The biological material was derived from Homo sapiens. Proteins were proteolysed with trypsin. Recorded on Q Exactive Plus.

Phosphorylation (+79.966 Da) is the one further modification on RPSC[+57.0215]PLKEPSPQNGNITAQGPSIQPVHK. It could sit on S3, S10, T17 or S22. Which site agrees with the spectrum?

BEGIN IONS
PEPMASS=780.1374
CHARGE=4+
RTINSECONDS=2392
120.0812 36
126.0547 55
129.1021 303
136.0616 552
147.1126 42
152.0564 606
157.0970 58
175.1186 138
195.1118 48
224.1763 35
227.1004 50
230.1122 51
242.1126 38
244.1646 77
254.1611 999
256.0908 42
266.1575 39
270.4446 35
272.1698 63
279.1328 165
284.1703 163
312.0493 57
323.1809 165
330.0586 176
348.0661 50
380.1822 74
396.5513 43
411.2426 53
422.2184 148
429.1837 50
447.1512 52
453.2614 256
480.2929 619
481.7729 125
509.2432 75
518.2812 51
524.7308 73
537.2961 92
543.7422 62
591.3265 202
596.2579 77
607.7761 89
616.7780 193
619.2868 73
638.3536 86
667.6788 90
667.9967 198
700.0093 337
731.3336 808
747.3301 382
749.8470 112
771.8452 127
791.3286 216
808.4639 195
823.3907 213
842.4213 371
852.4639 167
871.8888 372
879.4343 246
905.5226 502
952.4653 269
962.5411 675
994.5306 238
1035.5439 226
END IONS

S3 is the modified position, so the peptide reads RPS[+79.9663]C[+57.0215]PLKEPSPQNGNITAQGPSIQPVHK. Compatible with b8²⁺ at 524.7308, b6 at 791.3286 and y20²⁺ at 1035.5439: S3. Not compatible: S10. b6 at 791.3286, b15²⁺ at 871.8888 and y20²⁺ at 1035.5439 can be explained by S3 but not by T17. Judged by b15²⁺ at 871.8888, y8 at 905.5226 and y9 at 962.5411, the fit is to S3 and not to S22.

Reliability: almost certain
Labelled peaks:
254.1611,b2
962.5411,y9
480.2929,y4
905.5226,y8
871.8888,b15²⁺
129.1021,y1-H2O
453.2614,y8²⁺
879.4343,b16-H3PO4²⁺
1035.5439,y20²⁺
791.3286,b6
591.3265,y5-NH3
808.4639,y7
616.7780,b10²⁺
323.1809,b3-H3PO4
284.1703,y2
481.7729,y9²⁺
537.2961,y10-NH3²⁺
607.7761,b10-H2O²⁺
524.7308,b8²⁺
619.2868,b16³⁺
227.1004,internal EP
147.1126,y1
242.1126,b4-H3PO4²⁺